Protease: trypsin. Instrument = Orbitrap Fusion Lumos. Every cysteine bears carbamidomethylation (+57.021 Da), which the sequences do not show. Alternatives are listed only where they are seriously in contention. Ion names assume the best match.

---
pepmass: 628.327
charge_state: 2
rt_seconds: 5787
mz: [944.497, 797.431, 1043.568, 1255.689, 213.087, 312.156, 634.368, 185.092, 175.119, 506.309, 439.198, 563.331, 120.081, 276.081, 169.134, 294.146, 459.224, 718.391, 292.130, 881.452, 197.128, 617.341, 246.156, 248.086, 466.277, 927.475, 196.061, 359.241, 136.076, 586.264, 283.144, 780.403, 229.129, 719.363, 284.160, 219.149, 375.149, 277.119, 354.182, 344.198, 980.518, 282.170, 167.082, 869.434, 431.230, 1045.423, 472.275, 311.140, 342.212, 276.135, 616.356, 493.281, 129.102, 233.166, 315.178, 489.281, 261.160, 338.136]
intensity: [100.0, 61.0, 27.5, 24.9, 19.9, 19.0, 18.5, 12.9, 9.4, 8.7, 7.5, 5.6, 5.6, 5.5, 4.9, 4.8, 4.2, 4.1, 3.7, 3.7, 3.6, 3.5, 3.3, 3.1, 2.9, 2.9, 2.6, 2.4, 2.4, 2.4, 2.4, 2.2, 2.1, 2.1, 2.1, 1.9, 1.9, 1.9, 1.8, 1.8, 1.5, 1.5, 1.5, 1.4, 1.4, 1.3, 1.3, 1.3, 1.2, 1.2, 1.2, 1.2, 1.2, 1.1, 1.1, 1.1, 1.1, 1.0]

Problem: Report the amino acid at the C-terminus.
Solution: The residue is arginine (R).

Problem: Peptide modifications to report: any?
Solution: Modifications to report: none.

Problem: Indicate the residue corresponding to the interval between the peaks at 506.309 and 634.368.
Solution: The interval measures 128.059 and matches glutamine (Q), residue mass 128.059.

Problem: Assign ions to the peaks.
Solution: 175.119 is y1 | 246.156 is y2 | 359.241 is y3 | 506.309 is y4 | 634.368 is y5 | 797.431 is y6 | 944.497 is y7 | 1043.568 is y8 | 213.087 is b2 | 312.156 is b3 | 459.224 is b4 | 229.129 is y2-NH3 | 342.212 is y3-NH3 | 489.281 is y4-NH3 | 617.341 is y5-NH3 | 780.403 is y6-NH3 | 927.475 is y7-NH3 | 294.146 is b3-H2O | 185.092 is a2 | 284.160 is a3 | 431.230 is a4 | 169.134 is internal PV-CO | 197.128 is internal PV | 233.166 is internal FI-CO | 261.160 is internal FI | 276.135 is internal QF | 283.144 is internal FY-CO | 292.130 is internal YQ | 311.140 is internal FY | 344.198 is internal PVF | 439.198 is internal FYQ | 586.264 is internal FYQF | 120.081 is immonium F | 136.076 is immonium Y

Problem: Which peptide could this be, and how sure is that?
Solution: DPVFYQFIAR (0.99)